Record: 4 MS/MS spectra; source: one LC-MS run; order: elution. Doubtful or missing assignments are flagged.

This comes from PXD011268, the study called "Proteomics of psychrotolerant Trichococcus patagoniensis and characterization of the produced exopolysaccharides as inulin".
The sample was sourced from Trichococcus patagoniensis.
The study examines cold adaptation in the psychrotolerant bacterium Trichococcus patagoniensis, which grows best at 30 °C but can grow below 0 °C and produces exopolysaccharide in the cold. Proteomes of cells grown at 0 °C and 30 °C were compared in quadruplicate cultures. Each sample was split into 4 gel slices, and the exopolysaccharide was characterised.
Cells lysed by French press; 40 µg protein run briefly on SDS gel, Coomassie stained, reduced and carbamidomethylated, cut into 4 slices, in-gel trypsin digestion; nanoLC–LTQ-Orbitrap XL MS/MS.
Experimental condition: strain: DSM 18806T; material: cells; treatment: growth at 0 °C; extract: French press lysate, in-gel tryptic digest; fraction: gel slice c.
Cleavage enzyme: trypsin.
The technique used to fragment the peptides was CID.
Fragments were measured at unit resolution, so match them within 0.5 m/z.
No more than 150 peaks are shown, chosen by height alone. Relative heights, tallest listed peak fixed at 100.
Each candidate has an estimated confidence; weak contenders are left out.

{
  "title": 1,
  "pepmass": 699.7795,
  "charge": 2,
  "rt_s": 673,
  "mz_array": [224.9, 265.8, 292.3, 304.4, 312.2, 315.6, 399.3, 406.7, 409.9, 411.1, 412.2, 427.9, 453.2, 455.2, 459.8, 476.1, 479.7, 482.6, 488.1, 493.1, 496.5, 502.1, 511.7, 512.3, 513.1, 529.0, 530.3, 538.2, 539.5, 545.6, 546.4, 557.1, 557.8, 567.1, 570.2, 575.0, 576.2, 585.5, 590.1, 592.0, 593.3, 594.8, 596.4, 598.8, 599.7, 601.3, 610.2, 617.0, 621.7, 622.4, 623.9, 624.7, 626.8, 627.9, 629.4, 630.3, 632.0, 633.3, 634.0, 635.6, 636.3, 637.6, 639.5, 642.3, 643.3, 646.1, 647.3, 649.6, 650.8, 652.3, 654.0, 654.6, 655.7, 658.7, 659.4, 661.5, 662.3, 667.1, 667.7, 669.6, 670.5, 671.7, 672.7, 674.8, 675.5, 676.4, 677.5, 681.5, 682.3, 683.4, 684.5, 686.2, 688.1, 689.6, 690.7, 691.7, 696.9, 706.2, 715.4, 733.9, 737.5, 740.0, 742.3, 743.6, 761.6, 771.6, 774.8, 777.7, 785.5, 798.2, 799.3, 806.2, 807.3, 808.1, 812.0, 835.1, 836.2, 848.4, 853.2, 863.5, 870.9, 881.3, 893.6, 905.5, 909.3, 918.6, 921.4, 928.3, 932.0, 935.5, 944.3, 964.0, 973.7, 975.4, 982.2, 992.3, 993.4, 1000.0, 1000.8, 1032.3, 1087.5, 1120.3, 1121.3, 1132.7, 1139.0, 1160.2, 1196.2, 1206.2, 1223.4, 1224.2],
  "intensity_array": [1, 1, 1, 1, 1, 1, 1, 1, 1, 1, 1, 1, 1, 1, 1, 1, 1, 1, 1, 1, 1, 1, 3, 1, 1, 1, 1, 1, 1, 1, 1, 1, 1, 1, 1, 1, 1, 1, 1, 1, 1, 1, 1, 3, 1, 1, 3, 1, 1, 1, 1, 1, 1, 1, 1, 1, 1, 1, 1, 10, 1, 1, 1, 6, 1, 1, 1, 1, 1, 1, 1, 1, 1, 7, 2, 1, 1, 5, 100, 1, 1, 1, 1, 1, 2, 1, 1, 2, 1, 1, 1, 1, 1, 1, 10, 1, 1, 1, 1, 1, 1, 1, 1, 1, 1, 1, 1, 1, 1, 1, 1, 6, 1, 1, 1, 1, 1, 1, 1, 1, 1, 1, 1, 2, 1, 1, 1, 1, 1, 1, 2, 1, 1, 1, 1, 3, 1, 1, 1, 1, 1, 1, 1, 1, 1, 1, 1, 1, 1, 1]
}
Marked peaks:
598.8,y(10) 2+
642.3,y(11) 2+
690.7,precursor-H2O 2+
806.2,y(6)
807.3,y(6) 13C
992.3,y(8)
993.4,y(8) 13C
Proposed peptide: DSGM(+15.99)SVMEM(+15.99)SHR, tentative or DSGM(+15.99)SVM(+15.99)EMSHR, tentative
The doubt is over which residue is modified.

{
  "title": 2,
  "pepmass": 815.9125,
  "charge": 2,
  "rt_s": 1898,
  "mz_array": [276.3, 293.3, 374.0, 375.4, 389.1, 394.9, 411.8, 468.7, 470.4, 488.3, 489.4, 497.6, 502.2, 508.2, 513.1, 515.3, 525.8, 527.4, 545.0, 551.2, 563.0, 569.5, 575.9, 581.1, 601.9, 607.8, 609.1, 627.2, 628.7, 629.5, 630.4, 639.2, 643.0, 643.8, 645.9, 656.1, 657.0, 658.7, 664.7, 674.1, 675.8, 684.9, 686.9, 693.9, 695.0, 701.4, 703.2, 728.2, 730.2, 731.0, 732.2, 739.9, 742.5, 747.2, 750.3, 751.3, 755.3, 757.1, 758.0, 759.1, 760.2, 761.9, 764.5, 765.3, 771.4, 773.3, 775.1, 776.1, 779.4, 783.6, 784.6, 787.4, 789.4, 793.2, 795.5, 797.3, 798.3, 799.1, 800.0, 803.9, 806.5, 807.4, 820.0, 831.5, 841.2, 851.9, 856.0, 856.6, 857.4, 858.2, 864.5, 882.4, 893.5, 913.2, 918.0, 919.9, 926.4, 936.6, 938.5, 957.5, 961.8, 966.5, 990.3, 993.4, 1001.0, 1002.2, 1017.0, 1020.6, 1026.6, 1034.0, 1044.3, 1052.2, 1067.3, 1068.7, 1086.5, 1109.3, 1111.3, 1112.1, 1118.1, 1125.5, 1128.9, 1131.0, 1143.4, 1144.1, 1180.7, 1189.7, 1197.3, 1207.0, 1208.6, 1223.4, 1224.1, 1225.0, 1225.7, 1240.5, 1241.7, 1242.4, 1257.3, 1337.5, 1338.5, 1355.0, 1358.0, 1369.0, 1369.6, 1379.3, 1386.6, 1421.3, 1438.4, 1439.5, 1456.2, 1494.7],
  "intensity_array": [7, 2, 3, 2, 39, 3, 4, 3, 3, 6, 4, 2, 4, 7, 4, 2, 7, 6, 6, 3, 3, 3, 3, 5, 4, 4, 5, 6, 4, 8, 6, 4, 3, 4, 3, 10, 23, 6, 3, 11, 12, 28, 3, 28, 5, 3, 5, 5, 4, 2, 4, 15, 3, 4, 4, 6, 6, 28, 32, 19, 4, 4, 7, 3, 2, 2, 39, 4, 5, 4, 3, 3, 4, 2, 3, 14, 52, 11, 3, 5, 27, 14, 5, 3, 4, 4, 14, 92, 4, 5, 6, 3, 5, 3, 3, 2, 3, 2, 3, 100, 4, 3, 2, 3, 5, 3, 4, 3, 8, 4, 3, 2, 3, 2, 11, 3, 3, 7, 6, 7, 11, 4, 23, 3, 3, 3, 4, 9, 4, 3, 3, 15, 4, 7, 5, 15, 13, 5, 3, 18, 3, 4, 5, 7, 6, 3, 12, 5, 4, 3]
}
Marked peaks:
374.0,b(3)
389.1,y(3)
502.2,y(4)
545.0,b(5)
629.5,y(11) 2+
656.1,b(6)-H2O
657.0,b(6)-NH3
674.1,b(6)
684.9,y(12)-H2O 2+
693.9,y(12) 2+
757.1,b(7)-H2O
758.0,b(7)-NH3
775.1,b(7)
776.1,b(7) 13C
806.5,precursor-H2O 2+
856.6,y(7)
857.4,y(7) 13C
957.5,y(8)
1086.5,y(9)
1111.3,b(10)-H2O
1125.5,y(10)-H2O
1143.4,y(10)
1242.4,b(11)
1257.3,y(11)
1337.5,b(12)-H2O
1386.6,y(12)
1438.4,b(13)-H2O
Proposed peptide: LMENGETPEQILTR, firm
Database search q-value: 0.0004
Stretches of unproven order: L1-M2, P8-Q10, L12-R14

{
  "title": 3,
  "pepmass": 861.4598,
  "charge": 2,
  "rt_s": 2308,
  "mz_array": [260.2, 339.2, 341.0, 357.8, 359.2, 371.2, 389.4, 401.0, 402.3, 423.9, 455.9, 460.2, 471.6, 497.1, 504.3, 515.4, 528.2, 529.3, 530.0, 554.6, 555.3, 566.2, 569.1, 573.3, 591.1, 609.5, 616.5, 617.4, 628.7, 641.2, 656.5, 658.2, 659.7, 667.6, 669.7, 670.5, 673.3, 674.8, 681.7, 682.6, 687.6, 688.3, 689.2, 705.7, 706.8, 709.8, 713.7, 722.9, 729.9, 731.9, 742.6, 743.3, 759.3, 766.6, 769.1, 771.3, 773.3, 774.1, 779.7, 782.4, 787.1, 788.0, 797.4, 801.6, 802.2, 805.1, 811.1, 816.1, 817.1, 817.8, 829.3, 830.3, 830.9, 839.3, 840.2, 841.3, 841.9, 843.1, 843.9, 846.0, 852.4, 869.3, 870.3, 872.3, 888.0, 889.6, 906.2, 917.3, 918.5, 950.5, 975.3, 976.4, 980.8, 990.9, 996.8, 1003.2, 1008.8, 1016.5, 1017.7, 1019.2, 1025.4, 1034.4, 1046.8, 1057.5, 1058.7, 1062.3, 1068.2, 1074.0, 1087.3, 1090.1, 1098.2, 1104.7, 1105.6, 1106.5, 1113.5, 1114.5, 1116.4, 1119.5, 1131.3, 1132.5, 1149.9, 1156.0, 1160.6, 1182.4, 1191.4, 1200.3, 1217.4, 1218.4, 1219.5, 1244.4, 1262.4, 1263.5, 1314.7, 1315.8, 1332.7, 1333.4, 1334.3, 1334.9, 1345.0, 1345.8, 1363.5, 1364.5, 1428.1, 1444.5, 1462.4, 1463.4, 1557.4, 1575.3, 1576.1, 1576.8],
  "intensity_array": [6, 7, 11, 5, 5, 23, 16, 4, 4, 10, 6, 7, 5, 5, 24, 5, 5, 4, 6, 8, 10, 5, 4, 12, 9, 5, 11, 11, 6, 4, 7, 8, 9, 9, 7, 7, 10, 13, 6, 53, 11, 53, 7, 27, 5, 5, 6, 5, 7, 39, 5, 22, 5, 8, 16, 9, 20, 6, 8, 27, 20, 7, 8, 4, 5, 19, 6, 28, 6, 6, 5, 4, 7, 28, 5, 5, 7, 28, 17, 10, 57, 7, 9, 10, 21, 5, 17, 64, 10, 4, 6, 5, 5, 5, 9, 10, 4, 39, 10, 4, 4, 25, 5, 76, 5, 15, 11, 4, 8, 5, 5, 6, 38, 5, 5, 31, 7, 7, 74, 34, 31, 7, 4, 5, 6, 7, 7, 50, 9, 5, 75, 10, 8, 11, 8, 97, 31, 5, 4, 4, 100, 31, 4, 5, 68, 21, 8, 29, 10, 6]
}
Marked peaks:
341.0,b(4)-H2O
504.3,y(4)
591.1,b(6)
617.4,y(5)
682.6,y(12) 2+
688.3,y(6)
689.2,y(6) 13C
731.9,y(13) 2+ or b(14) 2+
782.4,y(14) 2+
787.1,b(8)-H2O
788.0,b(8)-H2O 13C
805.1,b(8)
816.1,y(7)
817.1,y(7) 13C
852.4,precursor-H2O 2+
906.2,b(9)
917.3,y(8)
918.5,y(8) 13C
1016.5,y(9)
1034.4,b(10)
1087.3,b(11)-H2O
1105.6,b(11)
1106.5,b(11) 13C
1131.3,y(10)
1218.4,b(12)
1219.5,b(12) 13C
1244.4,y(11)-H2O
1262.4,y(11)
1263.5,y(11) 13C
1333.4,b(13)
1334.3,b(13) 13C
1363.5,y(12)
1364.5,y(12) 13C
1462.4,y(13) or b(14)
1557.4,b(15)-H2O
Proposed peptide: TGTVTMDVTKAIDEIK, firm
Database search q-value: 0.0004
Stretches of unproven order: T1-G2, T3-V4, E14-K16

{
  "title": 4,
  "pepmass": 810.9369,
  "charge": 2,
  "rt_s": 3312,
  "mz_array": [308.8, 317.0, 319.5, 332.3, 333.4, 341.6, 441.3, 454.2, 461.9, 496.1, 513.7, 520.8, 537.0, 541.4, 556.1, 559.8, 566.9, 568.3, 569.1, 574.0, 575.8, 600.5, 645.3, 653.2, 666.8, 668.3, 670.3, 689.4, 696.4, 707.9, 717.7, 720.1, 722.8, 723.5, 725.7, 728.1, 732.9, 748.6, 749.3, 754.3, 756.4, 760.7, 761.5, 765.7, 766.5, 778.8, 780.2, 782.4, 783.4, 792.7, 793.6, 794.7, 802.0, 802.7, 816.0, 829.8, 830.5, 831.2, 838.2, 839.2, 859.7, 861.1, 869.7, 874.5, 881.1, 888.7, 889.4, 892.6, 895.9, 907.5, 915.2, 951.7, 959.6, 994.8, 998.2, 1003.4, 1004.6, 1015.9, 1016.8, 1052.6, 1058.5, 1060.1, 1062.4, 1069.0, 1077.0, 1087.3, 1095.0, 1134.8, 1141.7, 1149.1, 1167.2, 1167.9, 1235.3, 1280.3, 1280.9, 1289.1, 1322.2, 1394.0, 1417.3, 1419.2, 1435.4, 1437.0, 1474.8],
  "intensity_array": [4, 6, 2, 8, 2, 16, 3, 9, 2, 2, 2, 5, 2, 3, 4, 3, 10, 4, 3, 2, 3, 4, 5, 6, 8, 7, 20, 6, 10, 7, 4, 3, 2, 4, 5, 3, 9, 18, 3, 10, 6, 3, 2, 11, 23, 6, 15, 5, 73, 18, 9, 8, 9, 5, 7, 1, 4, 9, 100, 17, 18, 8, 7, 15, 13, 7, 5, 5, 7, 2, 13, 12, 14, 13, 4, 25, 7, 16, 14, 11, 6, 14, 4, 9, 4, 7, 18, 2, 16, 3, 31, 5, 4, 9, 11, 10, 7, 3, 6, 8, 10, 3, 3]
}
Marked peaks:
332.3,y(3)
454.2,b(4)
541.4,a(5)
670.3,b(6)
766.5,b(7)-NH3
783.4,b(7)
802.0,precursor-H2O 2+
838.2,y(7)
839.2,y(7) 13C
951.7,y(8)
1052.6,y(9)
1167.2,y(10)
1474.8,b(13)
Proposed peptide: NLLIDTLPDFFQGK, firm
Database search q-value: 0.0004
Stretches of unproven order: N1-I4, P8-F11, Q12-G13